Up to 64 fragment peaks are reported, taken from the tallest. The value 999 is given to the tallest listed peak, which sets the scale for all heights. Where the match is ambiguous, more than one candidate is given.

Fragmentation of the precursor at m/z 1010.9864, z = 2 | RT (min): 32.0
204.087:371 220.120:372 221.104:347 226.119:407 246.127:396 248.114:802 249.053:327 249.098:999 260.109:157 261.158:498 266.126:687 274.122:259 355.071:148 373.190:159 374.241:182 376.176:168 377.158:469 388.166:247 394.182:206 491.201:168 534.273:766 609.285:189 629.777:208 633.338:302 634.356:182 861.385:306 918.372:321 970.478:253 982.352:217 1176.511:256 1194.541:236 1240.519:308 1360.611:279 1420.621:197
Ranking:
  QHQNTM[Oxidation]EDKFIVC[Carbamidomethyl]LNK: good
Theoretical neutral mass: 2019.9506 Da | Precursor mass error: +3.8 ppm | Intensity explained: 60% | Bonds covered: 7 of 15 | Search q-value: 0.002 | From protein: DNA-dependent protein kinase catalytic subunit (PRKDC, P78527)
Ions assigned: b2-NH3 249.098, b2-H2O 248.114, y4 534.273, b2 266.126, y2 261.158, b3-NH3 377.158, internal C[Carbamidomethyl]L-CO 246.127, y5 633.338, internal C[Carbamidomethyl]L 274.122, internal C[Carbamidomethyl]LN 388.166, b8-H2O 982.352, b3 394.182, b5 609.285, y3 374.241, b4-NH3 491.201, b3-H2O 376.176, internal IVC[Carbamidomethyl] 373.190, internal VC[Carbamidomethyl] 260.109

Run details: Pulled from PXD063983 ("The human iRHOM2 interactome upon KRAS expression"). Sample: Homo sapiens. The sample: material: cells (anti-HA immunoprecipitate); genotype: HA-iRhom2 wild type; treatment: KRAS G12V expression; medium: DMEM high glucose with 10% FBS; extract: anti-HA pull-down, on-bead tryptic digest. Proteins were subjected to digestion with trypsin. The spectra come from Q Exactive, and fragmentation was by HCD.